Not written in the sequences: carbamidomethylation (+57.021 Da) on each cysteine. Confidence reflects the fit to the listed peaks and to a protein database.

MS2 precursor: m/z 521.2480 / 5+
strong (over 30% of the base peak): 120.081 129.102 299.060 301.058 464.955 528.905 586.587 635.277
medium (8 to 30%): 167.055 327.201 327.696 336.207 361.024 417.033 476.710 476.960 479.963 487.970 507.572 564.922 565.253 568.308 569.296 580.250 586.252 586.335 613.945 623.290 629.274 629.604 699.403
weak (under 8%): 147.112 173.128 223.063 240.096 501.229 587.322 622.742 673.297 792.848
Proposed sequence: LKEQSIFGDHRDEEEETHM(+15.99)KK
Reliability: about even, 60%
Lower-ranked matches: none
Precursor neutral mass: 2601.204 Da
Fragment ions:
  635.277 y15^3+
  528.905 y12^3+
  120.081 F immonium
  586.587 y14^3+ 13C
  129.102 y1-H2O
  586.252 y14^3+
  580.250 y9-NH3^2+
  568.308 b5-H2O
  569.296 b5-NH3
  699.403 b6
  792.848 y12^2+
  147.112 y1

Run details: The origin of the sample is Homo sapiens. Proteins were cut into peptides with trypsin. Fragmentation: HCD.